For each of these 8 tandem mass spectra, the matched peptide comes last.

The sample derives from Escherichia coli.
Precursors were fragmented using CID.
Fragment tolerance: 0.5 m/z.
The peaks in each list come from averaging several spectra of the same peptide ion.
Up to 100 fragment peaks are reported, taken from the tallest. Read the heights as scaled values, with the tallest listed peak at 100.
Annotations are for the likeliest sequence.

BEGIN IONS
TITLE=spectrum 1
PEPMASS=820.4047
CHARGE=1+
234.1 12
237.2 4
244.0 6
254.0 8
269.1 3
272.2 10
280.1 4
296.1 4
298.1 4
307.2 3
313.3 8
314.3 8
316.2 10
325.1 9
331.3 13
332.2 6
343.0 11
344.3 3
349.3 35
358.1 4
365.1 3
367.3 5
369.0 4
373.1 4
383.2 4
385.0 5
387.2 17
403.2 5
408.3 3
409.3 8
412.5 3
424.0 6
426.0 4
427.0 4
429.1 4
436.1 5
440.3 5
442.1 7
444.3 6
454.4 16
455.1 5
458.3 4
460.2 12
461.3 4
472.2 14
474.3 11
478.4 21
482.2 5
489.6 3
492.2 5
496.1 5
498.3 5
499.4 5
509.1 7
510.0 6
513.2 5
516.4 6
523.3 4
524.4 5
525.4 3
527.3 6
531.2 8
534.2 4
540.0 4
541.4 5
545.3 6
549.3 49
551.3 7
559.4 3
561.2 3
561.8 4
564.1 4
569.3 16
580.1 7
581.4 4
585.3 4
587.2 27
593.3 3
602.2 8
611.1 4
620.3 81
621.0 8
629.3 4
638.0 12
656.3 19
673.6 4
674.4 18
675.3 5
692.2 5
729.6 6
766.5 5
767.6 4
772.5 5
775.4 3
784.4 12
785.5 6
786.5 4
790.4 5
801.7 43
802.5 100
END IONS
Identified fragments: y2 234.1, y3 349.3, y4 478.4, y5 549.3, y6 620.3, b3 272.2, b5 472.2, b6 587.2, b7 674.4, y4-H2O 460.2, y5-H2O 531.2, b4-H2O 325.1, b5-H2O 454.4, b6-H2O 569.3, b7-H2O 656.3, parent-H2O 802.5, y4-H2O isotope 461.3, b7 isotope 675.3
Suggested sequence: SLAAEDSK (prob. 99%)
Elemental formula: C33H57N9O15
Matched intensity: 48%
Protein: 2',3'-cyclic-nucleotide 2'-phosphodiesterase/3'-nucleotidase (cpdB, P08331)
Protein's organism: Escherichia coli
Order taken from the database: S1-L2

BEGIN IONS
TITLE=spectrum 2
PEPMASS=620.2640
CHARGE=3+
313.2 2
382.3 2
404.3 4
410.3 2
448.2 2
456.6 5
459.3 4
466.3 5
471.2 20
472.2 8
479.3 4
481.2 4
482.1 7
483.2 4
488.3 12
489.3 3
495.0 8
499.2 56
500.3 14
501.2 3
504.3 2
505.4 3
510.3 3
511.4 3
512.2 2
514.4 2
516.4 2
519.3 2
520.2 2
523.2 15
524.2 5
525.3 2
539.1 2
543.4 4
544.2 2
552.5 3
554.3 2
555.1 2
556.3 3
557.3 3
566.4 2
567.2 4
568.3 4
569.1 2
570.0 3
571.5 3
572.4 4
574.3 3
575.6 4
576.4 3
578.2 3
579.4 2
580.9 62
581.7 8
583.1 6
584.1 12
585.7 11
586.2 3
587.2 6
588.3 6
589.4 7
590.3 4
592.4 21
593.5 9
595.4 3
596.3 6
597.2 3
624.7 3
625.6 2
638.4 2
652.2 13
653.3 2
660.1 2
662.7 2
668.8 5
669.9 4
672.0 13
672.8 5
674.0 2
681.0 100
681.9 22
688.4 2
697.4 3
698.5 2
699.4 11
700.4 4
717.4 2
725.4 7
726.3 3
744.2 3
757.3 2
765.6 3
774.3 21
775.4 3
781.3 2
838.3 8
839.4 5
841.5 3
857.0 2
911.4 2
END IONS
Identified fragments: y5 523.2, y6 652.2, y7 781.3, y8 838.3, y9++ 488.3, y11++ 580.9, y13++ 681.0, y14++ 774.3, b4 499.2, b6 699.4, y13-H2O++ 672.0, a4 471.2, b4 isotope 500.3, y5 isotope 524.2, y6 isotope 653.3, b6 isotope 700.4, y8 isotope 839.4
Suggested sequence: Q[Gln->pyro-Glu]SNWLSGQHGEEGGSM[Oxidation]R (prob. 99%)
Elemental formula: C75H111N25O29S
Matched intensity: 52%
Protein: Uncharacterized protein YjeI (yjeI, P0AF70)
Protein's organism: Escherichia coli
Order taken from the database: Q1-N3, L5-S6, G7-Q8, G13-R17

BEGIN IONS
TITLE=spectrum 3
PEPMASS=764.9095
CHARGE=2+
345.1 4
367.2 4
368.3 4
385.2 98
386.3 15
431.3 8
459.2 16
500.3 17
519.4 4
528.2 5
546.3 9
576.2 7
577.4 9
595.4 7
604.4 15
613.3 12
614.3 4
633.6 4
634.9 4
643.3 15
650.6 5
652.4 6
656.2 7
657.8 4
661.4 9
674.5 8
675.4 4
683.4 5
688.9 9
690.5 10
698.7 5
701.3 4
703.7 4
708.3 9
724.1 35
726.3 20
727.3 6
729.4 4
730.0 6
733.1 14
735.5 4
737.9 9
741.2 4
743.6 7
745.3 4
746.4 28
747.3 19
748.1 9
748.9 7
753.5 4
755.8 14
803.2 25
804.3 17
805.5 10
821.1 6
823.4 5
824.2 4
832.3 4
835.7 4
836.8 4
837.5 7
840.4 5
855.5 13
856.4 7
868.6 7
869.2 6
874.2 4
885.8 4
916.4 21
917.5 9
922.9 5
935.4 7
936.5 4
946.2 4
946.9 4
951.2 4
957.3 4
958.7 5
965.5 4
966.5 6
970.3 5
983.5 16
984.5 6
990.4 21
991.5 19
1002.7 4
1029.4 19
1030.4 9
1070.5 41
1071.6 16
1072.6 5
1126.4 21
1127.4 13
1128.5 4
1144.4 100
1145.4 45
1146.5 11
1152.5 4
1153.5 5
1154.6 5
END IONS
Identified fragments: y3 385.2, y4 500.3, y5 613.3, y6 726.3, y7 855.5, y8 983.5, y9 1070.5, y10++ 604.4, b4 459.2, b5 546.3, b7 803.2, b8 916.4, b9 1029.4, b10 1144.4, y3-H2O 367.2, y6-H2O 708.3, y7-H2O 837.5, y8-H2O 965.5, y8-NH3 966.5, b5-H2O 528.2, b6-H2O 656.2, b10-H2O 1126.4, parent-H2O++ 755.8, y3 isotope 386.3, y5 isotope 614.3, y6 isotope 727.3, b7 isotope 804.3, y7 isotope 856.4, b8 isotope 917.5, y8 isotope 984.5, b9 isotope 1030.4, y9 isotope 1071.6, b10-H2O isotope 1127.4, b10 isotope 1145.4
Suggested sequence: Q[Gln->pyro-Glu]PLHSQELLDPLR (prob. 99%)
Elemental formula: C68H109N19O21
Matched intensity: 57%
Protein: Putrescine aminotransferase (patA, P42588)
Protein's organism: Escherichia coli
Order taken from the database: Q1-L3, P11-R13

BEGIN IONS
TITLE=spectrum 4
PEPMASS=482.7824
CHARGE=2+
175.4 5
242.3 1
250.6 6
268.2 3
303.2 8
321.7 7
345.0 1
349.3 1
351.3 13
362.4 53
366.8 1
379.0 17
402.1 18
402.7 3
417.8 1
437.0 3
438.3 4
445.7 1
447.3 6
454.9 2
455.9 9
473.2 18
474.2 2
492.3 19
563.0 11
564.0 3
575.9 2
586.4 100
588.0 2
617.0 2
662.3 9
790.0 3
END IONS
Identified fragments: y2 303.2, y3 402.1, y4 473.2, y5 586.4, b4 379.0, b5 492.3, b6 563.0, b7 662.3, b6 isotope 564.0
Suggested sequence: Q[Gln->pyro-Glu]LPGLAVQR (prob. 98%)
Elemental formula: C43H73N13O12
Matched intensity: 61%
Protein: L-arabinose isomerase (araA, P08202)
Protein's organism: Escherichia coli
Order taken from the database: Q1-G4, Q8-R9

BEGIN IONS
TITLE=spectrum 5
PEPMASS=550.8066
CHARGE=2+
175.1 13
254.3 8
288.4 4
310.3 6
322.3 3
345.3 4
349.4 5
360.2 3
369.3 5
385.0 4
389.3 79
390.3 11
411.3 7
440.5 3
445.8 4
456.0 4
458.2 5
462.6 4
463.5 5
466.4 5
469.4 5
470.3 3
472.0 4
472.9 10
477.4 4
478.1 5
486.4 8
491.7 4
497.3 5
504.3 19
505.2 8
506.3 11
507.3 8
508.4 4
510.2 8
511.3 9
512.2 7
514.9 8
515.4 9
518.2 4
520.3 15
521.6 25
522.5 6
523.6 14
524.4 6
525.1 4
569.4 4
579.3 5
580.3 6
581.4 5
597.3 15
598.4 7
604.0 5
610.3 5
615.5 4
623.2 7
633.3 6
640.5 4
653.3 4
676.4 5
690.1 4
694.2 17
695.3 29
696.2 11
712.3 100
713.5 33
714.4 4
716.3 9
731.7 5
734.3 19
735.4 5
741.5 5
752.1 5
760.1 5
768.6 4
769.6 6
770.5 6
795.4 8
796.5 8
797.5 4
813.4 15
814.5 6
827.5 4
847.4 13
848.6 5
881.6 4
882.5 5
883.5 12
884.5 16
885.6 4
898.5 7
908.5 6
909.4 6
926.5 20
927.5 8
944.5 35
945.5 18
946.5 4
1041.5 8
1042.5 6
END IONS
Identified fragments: y1 175.1, y3 389.3, y4 504.3, y5 633.3, y6 734.3, y7 847.4, y8 944.5, y8++ 472.9, b5 597.3, b6 712.3, b7 813.4, b8 926.5, y6-H2O 716.3, b5-H2O 579.3, b5-NH3 580.3, b6-NH3 695.3, b7-H2O 795.4, b8-H2O 908.5, y3 isotope 390.3, y4 isotope 505.2, b5 isotope 598.4, b6-NH3 isotope 696.2, y6 isotope 735.4, b7 isotope 814.5, y7 isotope 848.6, y8 isotope 945.5
Suggested sequence: RPLTEDTLR (prob. 99%)
Elemental formula: C46H81N15O16
Matched intensity: 49%
Protein: Putative glutamate--cysteine ligase 2 (ybdK, P77213)
Protein's organism: Escherichia coli
Order taken from the database: none

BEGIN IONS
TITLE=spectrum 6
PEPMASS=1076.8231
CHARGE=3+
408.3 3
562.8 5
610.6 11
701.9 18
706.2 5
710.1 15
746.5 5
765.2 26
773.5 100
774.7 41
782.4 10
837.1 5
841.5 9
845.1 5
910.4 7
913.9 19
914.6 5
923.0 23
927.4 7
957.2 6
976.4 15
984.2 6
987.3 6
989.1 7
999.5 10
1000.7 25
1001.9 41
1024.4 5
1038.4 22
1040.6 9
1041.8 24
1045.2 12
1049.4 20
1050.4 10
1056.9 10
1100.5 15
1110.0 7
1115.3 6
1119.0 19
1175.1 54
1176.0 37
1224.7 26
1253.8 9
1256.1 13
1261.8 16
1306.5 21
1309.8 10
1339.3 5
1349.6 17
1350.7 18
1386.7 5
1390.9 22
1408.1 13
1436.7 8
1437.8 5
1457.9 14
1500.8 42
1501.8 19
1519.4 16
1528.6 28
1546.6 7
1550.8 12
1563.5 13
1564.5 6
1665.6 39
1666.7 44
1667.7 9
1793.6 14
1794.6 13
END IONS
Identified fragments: y5 710.1, y6 841.5, y8 999.5, y9 1100.5, y13 1563.5, y13++ 782.4, y15++ 913.9, y17++ 1038.4, y19++ 1175.1, y20++ 1224.7, y21++ 1306.5, y22++ 1349.6, y25++ 1500.8, b13 1550.8, b14 1665.6, b24+++ 927.4, y13-NH3 1546.6, b9-NH3 976.4, b12-NH3 1386.7, y13-H2O++ or b20+++ 773.5, y13 isotope 1564.5, b14 isotope 1666.7
Suggested sequence: VESTNSYVLC[Carbamidomethyl]HLFDQPTHTSAMFIC[Carbamidomethyl]DR (prob. 99%)
Elemental formula: C139H210N38O45S3
Matched intensity: 44%
Protein: Zinc uptake regulation protein (zur, P0AC51)
Protein's organism: Escherichia coli
Order taken from the database: V1-E2, S3-N5, L9-C10, H11-L12, Q15-H18, S20-A21, F23-I24, C25-R27

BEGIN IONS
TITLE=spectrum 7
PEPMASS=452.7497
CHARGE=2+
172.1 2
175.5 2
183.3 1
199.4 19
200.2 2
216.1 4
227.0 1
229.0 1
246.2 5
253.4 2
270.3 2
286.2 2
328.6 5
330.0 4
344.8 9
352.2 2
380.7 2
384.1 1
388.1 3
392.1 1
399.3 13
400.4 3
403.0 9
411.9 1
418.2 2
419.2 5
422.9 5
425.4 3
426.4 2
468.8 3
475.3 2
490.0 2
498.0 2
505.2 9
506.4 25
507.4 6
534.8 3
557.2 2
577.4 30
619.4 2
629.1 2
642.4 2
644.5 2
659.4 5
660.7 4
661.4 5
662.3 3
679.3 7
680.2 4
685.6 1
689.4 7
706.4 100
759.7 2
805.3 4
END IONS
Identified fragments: y2 246.2, y4 506.4, y5 577.4, y6 706.4, b2 199.4, b4 399.3, b6 659.4, y6-NH3 689.4, y6-H2O++ 344.8, b4 isotope 400.4, y4 isotope 507.4
Suggested sequence: VVEALM[Oxidation]AR (prob. 99%)
Elemental formula: C38H69N11O12S
Matched intensity: 64%
Protein: Succinyl-diaminopimelate desuccinylase (dapE, P0AED7)
Protein's organism: Escherichia coli
Order taken from the database: L5-M6, A7-R8

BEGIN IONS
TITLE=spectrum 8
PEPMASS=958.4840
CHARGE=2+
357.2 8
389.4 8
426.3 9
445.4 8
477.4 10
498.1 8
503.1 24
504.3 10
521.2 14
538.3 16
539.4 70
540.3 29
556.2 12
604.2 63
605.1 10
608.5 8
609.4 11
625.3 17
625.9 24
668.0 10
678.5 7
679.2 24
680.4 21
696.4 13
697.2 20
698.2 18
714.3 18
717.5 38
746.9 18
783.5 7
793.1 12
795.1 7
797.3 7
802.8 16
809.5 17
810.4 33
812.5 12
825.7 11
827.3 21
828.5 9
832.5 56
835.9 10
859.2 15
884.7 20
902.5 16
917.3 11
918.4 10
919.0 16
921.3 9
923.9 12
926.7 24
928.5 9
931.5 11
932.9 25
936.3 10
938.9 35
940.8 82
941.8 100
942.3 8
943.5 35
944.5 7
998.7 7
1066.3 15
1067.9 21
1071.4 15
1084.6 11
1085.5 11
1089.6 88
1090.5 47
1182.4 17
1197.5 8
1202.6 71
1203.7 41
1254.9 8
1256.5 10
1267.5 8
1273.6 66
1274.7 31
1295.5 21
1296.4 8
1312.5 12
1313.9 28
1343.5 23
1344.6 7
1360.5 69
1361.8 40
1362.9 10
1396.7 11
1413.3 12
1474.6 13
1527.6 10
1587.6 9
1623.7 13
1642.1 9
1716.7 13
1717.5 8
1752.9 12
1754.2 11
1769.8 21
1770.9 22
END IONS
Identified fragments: y3 389.4, y4 503.1, y5 604.2, y6 717.5, y7 832.5, y9 1089.6, y10 1202.6, y11 1273.6, y12 1360.5, y14 1587.6, y15 1716.7, b5 556.2, b7 714.3, b8 827.3, b10 1084.6, b12 1312.5, b14 1527.6, b16 1769.8, b5-H2O 538.3, b6-H2O 625.3, b7-H2O 696.4, b7-NH3 697.2, b8-H2O 809.5, b8-NH3 810.4, b11-NH3 1182.4, b12-NH3 1295.5, b13-NH3 1396.7, b15-NH3 1623.7, y4 isotope 504.3, y5 isotope 605.1, y9 isotope 1090.5, y10 isotope 1203.7, y11 isotope 1274.7, b12-NH3 isotope 1296.4, y15 isotope 1717.5, b16 isotope 1770.9
Suggested sequence: QAENLSALEQDITNLEK (prob. 99%)
Elemental formula: C80H134N22O32
Matched intensity: 47%
Protein: Uncharacterized protein YdfC (ydfC, P21418)
Protein's organism: Escherichia coli
Order taken from the database: Q1-A2, N4-L5, E9-Q10, L15-E16